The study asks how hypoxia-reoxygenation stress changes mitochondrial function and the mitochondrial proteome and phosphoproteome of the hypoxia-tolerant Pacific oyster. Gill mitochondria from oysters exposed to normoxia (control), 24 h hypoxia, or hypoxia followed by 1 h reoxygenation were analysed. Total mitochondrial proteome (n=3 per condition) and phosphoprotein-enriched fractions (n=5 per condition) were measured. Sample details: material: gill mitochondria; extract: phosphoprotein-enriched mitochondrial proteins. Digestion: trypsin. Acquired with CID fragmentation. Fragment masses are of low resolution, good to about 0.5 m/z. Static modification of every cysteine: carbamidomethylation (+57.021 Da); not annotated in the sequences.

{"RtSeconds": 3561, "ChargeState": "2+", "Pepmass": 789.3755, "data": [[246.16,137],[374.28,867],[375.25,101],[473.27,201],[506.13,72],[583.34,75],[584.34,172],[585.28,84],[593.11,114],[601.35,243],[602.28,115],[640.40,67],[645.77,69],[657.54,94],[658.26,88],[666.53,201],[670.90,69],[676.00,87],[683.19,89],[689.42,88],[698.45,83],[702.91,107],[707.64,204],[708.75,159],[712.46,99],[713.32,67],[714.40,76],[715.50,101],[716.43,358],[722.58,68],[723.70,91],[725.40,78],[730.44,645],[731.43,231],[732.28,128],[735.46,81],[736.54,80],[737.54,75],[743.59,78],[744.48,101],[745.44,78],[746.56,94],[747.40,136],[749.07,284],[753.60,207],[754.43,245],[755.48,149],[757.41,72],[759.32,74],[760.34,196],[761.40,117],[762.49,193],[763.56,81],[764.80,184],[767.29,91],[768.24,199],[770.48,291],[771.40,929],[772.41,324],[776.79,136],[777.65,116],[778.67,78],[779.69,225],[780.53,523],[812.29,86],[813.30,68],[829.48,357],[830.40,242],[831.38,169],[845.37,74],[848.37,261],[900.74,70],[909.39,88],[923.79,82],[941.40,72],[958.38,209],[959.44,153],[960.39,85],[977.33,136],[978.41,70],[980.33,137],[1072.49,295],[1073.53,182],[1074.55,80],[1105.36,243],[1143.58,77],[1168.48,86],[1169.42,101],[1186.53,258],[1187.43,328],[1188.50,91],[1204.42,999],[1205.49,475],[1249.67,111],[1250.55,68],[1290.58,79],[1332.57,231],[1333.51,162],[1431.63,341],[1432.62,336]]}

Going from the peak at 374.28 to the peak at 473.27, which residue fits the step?
That is a gap of 98.99, so it matches valine (V) (residue mass 99.07).

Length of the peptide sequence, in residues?
A total of 14 residues.

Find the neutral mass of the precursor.
That works out to 1576.736 Da: (m/z − 1.00728) × 2.

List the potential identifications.
MDSTANEVEQVKVQ
Confidence in the match: 0.99
Alternatives: none found

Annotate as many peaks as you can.
y2 246.16
y3 374.28
y4 473.27
y5 601.35
y6 730.44
y7 829.48
y8 958.38
y9 1072.49
y10 1143.58
y12(2+) 666.53
b5 506.13
b8 848.37
b9 977.33
b10 1105.36
b11 1204.42
b12 1332.57
b13 1431.63
b13(2+) 716.43
y5-18 583.34
y5-17 584.34
y8-17 941.40
b11-18 1186.53
b11-17 1187.43
p-18(2+) 780.53
y3+i 375.25
y5-17+i 585.28
y6+i 731.43
y7+i 830.40
y8+i 959.44
b9+i 978.41
y9+i 1073.53
b11-17+i 1188.50
b11+i 1205.49
b12+i 1333.51
b13+i 1432.62

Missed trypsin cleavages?
Missed sites: 1, after K12.

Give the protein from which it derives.
Protein disulfide-isomerase (CGI_10026048, K1Q6X5), residues 420 to 433; the same sequence is also encoded elsewhere (other genes: 5).